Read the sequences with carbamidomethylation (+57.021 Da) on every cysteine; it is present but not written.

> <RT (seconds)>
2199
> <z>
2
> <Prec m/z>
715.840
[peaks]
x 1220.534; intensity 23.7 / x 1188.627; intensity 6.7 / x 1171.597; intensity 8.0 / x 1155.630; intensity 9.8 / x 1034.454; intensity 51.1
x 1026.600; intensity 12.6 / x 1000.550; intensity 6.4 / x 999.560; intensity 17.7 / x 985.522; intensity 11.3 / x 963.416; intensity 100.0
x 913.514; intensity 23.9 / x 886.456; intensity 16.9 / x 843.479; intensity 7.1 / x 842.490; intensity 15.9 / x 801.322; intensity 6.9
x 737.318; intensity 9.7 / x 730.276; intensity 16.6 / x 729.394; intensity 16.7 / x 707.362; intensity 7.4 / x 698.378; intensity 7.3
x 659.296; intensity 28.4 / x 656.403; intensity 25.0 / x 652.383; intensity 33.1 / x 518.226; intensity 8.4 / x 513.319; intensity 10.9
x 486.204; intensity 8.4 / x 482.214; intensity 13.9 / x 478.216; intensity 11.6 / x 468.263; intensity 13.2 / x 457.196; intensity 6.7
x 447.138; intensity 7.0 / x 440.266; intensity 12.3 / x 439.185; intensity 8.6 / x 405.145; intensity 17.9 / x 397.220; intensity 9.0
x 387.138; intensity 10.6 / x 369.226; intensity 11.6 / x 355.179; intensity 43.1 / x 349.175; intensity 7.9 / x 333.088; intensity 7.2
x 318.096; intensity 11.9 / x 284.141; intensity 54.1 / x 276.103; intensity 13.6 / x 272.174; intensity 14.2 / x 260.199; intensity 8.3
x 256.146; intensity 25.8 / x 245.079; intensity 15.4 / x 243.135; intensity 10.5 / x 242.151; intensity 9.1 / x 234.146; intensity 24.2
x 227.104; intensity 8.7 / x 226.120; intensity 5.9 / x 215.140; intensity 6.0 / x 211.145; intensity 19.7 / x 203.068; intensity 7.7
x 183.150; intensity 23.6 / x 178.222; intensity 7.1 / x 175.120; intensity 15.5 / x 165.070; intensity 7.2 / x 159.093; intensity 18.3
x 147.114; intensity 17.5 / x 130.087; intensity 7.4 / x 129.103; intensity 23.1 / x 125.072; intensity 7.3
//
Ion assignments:
- 129.103: y1-H2O
- 130.087: y1-NH3
- 147.114: y1
- 159.093: Imm-W
- 234.146: y2
- 256.146: a2
- 284.141: b2
- 349.175: y3
- 387.138: int PEC
- 440.266: a4
- 468.263: b4
- 478.216: y4
- 482.214: y8^2
- 486.204: int PECV
- 730.276: int PECVED
- 737.318: y6
- 963.416: y8
- 1034.454: y9
Sequence: PWIAPECVEDSK
Match confidence: secure, 99%
Modifications: only the fixed ones
Formula: C63H95N15O21S
Intensity explained: 41%
Cleavages seen: 8 of 11
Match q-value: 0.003
Peptide ends: one end was not made by the enzyme
Order not shown by the fragments: P1-W2, P5-E6, C7-V8

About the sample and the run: Experimental condition: run type: standard; material: synthetic tryptic peptide pool. Run on Orbitrap Fusion ETD, fragmented with HCD. No biological sample was used; the peptides were synthesised.